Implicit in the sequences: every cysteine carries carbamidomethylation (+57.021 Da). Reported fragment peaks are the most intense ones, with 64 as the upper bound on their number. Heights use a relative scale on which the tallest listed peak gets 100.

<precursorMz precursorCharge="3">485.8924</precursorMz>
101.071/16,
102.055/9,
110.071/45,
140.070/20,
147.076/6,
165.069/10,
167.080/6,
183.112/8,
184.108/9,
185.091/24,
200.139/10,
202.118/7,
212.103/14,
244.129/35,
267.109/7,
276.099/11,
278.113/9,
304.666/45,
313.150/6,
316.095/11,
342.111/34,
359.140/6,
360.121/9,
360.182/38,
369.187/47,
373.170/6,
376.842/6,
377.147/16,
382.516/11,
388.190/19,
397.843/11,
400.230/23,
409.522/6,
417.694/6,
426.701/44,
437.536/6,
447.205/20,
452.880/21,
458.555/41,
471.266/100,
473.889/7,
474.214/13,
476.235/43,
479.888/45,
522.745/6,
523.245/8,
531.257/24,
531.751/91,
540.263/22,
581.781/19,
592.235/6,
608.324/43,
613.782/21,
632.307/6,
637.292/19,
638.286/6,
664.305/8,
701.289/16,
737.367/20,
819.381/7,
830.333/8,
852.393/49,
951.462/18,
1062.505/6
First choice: QTM[+15.9949]QVDEHARPQ (confidence 0.99)
Chemical formula: C58H94N20O22S | Theoretical neutral mass: 1454.6572 Da | Explained intensity: 72% | From protein: 3-ketoacyl-CoA thiolase, mitochondrial (ACAA2, P42765) | Location: 215-226 | Protein's organism: Homo sapiens | Precursor neutral mass: 1454.655 Da | Residues the ladder does not order: none
Explained peaks: a1 (101.07) | E immonium (102.06) | H immonium (110.07) | y1 (147.08) | a2 (202.12) | b2-H2O (212.10) | y2 (244.13) | int(EH) (267.11) | int(M[+15.9949]Q) (276.10) | y5++ (304.67) | b3-CH4SO (313.15) | b3-H2O (359.14) | b3-NH3 (360.12) | y6-H2O++ (360.18) | y6++ (369.19) | b3 (377.15) | y3 (400.23) | y10+++ (409.52) | y7-H2O++ (417.69) | y7++ (426.70) | y4 (471.27) | y8++ (476.24) | precursor-H2O+++ (479.89) | y9-H2O++ (531.26) | y9-NH3++ (531.75) | y9++ (540.26) | y10-CH4SO++ (581.78) | y5 (608.32) | y10++ (613.78) | y11-CH4SO++ (632.31) | y11++ (664.31) | b6-H2O (701.29) | y6 (737.37) | b7-H2O (830.33) | y7 (852.39) | y8 (951.46)

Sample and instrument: Sampled organism(s): Homo sapiens. Ions fragmented via HCD.